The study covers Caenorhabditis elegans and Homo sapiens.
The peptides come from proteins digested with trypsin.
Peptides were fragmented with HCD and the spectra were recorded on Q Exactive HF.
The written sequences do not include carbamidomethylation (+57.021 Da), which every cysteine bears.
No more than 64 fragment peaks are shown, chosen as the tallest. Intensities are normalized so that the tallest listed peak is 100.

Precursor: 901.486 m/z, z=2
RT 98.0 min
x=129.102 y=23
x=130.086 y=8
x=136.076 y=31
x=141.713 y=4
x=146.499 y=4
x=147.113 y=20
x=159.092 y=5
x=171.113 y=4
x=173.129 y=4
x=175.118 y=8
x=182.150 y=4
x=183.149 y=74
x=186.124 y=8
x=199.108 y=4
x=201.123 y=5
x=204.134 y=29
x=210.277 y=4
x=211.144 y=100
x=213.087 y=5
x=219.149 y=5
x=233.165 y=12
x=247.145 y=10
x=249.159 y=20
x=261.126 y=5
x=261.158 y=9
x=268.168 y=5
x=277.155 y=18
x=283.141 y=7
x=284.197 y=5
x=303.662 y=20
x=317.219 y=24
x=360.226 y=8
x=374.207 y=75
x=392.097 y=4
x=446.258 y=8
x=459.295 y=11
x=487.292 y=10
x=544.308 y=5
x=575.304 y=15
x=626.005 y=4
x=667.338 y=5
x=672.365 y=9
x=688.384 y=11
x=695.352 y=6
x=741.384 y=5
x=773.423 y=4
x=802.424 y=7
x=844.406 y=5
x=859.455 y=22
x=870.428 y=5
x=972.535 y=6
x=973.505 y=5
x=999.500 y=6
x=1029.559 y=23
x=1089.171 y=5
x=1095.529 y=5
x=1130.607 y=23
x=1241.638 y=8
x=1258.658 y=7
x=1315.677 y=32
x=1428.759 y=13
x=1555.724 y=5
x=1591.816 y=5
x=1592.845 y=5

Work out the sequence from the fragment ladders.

The neutral mass is 1800.957 Da for the 2+ precursor at m/z 901.486.

Start at 19.018 (water plus a proton) and follow the y series from the C-terminus:
y1 147.113: +128.095 = K
y2 204.134: +57.021 = G
y3 317.219: +113.085 = L/I
y4 446.258: +129.039 = E
y5 575.304: +129.046 = E
y6 688.384: +113.080 = L/I
y7 802.424: +114.040 = N
y8 859.455: +57.031 = G
y9 972.535: +113.080 = L/I
y10 1029.559: +57.024 = G
y11 1130.607: +101.048 = T
y12 1258.658: +128.051 = Q
y13 1315.677: +57.019 = G
y14 1428.759: +113.082 = L/I
y15 1591.816: +163.057 = Y
From the last y ion up to MH+: 210.15 = a gap, perhaps L/I + P

b series, N-terminal end first, starting from the mass of a proton (1.007):
b2 211.144: +210.137 = a gap, perhaps L/I + P
b3 374.207: +163.063 = Y
b4 487.292: +113.085 = L/I
b5 544.308: +57.016 = G
b6 672.365: +128.057 = Q
b7 773.423: +101.058 = T

The steps fix [210.137]YLGQTGLGNLEELGK, where a mass stands for residues that they leave open. Leu and Ile weigh the same, so both are written L.

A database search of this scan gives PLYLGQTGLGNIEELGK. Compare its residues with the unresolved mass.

- PL: calculated 210.137, observed 210.137
Its calculated mass is 1800.962 Da, and the precursor gives 1800.957.

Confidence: firm, 99%
Peak assignments: y1-H2O = 129.102, y1-NH3 = 130.086, immonium Y = 136.076, y1 = 147.113, internal LG = 171.113, a2 = 183.149, y2-H2O = 186.124, y2 = 204.134, b2 = 211.144, internal LY-CO = 249.159, internal LY = 277.155, y3 = 317.219, b3 = 374.207, y4 = 446.258, a4 = 459.295, b4 = 487.292, b5 = 544.308, y5 = 575.304, b6 = 672.365, y6 = 688.384, b7 = 773.423, y7 = 802.424, y8 = 859.455, y9 = 972.535, y10 = 1029.559, y11 = 1130.607, y12-NH3 = 1241.638, y12 = 1258.658, y13 = 1315.677, y14 = 1428.759, y15 = 1591.816